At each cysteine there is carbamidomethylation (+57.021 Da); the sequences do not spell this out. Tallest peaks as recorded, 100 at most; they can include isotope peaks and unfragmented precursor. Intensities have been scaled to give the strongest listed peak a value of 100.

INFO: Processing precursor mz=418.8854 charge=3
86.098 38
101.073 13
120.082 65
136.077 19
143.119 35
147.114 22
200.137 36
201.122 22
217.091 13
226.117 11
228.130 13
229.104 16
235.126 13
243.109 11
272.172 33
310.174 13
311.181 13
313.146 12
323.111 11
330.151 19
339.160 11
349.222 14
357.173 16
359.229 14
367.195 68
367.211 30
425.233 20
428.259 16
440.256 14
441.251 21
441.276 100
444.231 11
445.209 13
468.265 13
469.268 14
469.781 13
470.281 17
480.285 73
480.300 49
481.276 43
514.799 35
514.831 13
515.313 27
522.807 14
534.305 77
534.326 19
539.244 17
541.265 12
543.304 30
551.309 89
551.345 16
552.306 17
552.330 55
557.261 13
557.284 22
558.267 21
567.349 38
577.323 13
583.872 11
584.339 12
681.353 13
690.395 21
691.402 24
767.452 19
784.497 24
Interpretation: LSQNNFALGYK (confidence 99%)
Mods: none; Chemical formula: C57H87N15O17; Theoretical neutral mass: 1253.6404 Da; Explained intensity: 27%; Bonds covered: 7 of 10; Protein match: Non-selective voltage-gated ion channel VDAC3 (VDAC3, Q9Y277); Order not fixed by the main ion series: L1-S2, Q3-N5
Identified fragments: 147.114 = y1, 310.174 = y2, 367.195 = y3, 480.285 = y4, 551.309 = y5, 201.122 = b2, 557.261 = b5, 681.353 = y6-NH3, 539.244 = b5-H2O, 86.098 = Imm-L/I, 120.082 = Imm-F, 136.077 = Imm-Y

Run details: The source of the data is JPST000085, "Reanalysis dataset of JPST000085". The sample was obtained from Homo sapiens. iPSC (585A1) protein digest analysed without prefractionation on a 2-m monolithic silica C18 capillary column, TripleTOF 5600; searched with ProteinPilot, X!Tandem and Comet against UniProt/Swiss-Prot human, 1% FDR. The sample: strain: 585A1 induced pluripotent stem cell line; material: cells. The protease here was trypsin. Spectrometer: TripleTOF 5600.